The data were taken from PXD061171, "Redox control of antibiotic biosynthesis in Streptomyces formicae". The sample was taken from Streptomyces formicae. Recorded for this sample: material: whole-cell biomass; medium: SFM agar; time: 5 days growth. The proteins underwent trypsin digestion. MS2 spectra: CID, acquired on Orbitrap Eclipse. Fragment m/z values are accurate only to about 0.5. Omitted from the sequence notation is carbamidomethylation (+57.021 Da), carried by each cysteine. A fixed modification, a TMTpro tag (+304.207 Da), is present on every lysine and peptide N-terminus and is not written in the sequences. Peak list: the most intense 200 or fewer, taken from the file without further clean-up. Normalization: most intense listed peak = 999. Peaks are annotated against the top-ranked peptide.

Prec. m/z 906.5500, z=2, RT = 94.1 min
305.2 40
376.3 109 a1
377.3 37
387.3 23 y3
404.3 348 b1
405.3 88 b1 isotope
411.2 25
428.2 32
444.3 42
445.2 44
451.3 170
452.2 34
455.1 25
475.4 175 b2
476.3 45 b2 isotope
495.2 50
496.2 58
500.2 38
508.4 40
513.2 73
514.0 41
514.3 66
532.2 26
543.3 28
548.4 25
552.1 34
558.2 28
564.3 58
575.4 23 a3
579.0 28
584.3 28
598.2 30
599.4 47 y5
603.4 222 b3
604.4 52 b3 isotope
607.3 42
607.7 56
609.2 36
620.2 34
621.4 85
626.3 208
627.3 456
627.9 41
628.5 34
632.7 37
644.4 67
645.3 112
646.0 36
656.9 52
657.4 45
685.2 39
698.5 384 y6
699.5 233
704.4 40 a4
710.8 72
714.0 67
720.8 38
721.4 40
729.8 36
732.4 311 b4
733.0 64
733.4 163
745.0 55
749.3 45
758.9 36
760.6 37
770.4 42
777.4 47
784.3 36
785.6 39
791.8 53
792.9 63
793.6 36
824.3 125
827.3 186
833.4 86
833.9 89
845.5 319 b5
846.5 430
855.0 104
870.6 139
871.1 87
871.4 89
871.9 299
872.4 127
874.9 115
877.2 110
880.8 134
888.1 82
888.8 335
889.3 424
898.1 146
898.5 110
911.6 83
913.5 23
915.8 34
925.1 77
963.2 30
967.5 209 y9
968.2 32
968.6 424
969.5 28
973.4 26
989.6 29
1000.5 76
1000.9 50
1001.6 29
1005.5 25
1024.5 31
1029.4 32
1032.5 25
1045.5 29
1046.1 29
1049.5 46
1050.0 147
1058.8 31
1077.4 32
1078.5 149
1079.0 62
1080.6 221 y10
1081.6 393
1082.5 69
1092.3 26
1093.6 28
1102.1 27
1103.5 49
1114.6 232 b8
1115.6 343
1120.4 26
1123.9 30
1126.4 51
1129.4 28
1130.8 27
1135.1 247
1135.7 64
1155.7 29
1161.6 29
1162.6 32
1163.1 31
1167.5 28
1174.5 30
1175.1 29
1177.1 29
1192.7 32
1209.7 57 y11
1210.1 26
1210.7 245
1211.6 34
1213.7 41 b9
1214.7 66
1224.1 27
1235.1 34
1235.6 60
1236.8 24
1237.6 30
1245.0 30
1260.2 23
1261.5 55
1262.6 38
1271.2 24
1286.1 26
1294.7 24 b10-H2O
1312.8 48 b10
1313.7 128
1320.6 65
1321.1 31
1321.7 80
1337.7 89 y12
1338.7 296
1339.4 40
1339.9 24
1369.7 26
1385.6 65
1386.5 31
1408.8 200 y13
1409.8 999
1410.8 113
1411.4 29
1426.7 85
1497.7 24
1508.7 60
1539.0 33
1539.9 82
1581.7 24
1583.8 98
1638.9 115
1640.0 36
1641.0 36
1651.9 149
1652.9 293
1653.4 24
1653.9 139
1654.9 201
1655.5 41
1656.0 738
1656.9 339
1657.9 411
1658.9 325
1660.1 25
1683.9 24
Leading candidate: VAQELGPDVVLLVR [very strong, 99%]
Chemical formula: C76[13C]7H143N19[15N]2O23
Calculated monoisotopic mass: 1811.0841 Da
Matched intensity: 17%
Cleavages seen: 9 of 13
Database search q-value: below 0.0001
Protein match: CDP-glycosylpolyol phosphate:glycosylpolyol glycosylpolyolphosphotransferase (KY5_3162c, A0A291Q8Q4)
Position in protein: 565-578
Observed mass: 1811.085 Da
Order not shown by the fragments: G6-D8, L12-R14